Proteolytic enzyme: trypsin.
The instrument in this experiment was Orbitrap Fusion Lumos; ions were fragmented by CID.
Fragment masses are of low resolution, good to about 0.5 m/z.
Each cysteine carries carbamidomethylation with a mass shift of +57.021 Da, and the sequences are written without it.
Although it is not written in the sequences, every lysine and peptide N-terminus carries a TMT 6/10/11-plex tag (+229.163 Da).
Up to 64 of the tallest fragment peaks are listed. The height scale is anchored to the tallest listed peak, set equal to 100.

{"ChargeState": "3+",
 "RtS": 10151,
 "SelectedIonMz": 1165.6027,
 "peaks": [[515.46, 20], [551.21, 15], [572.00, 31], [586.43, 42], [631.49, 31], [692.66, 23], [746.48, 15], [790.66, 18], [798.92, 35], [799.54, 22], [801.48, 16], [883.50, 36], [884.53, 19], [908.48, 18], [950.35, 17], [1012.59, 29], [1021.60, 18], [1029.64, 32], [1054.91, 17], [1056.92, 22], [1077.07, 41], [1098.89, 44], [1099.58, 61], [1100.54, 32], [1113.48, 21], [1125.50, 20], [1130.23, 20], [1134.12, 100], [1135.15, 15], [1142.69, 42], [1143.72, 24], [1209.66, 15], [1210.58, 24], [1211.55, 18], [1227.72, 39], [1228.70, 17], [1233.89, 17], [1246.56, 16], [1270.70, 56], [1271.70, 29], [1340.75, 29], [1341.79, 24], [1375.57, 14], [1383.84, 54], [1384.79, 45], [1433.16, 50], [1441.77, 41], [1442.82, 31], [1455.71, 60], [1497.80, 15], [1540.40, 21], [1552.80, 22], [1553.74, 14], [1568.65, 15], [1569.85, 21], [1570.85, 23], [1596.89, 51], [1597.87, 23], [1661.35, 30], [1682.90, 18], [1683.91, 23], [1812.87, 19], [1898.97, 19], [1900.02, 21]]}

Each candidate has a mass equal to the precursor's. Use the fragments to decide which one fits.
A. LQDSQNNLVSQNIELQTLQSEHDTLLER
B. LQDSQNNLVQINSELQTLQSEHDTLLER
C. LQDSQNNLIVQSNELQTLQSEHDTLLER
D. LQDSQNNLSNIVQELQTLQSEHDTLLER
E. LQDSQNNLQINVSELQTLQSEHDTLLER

Choose E, LQDSQNNLQINVSELQTLQSEHDTLLER. Matches among the b and y ions: 21 for A, 23 for B, 20 for C, 20 for D and 28 for E.

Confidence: secure
Fragment matches: 631.49 = y5 | 746.48 = y6 | 883.50 = y7 | 1012.59 = y8 | 1099.58 = y9 | 1227.72 = y10 | 1340.75 = y11 | 1441.77 = y12 | 1569.85 = y13 | 1682.90 = y14 | 1898.97 = y16 | 950.35 = y16++ | 1056.92 = y18++ | 1113.48 = y19++ | 1233.89 = y21++ | 1455.71 = y25++ | 586.43 = b3 | 801.48 = b5 | 1029.64 = b7 | 515.46 = b7++ | 1142.69 = b8 | 572.00 = b8++ | 1270.70 = b9 | 1383.84 = b10 | 692.66 = b10++ | 1497.80 = b11 | 1596.89 = b12 | 1683.91 = b13 | 1812.87 = b14 | 1375.57 = b22++ | 1433.16 = b23++ | 1209.66 = y10-H2O | 1210.58 = y10-NH3 | 1552.80 = y13-NH3 | 884.53 = y7 M+1 | 1100.54 = y9 M+1 | 1143.72 = b8 M+1 | 1211.55 = y10-NH3 M+1 | 1228.70 = y10 M+1 | 1271.70 = b9 M+1 | 1341.79 = y11 M+1 | 1384.79 = b10 M+1 | 1442.82 = y12 M+1 | 1553.74 = y13-NH3 M+1 | 1570.85 = y13 M+1 | 1597.87 = b12 M+1 | 1900.02 = y16 M+1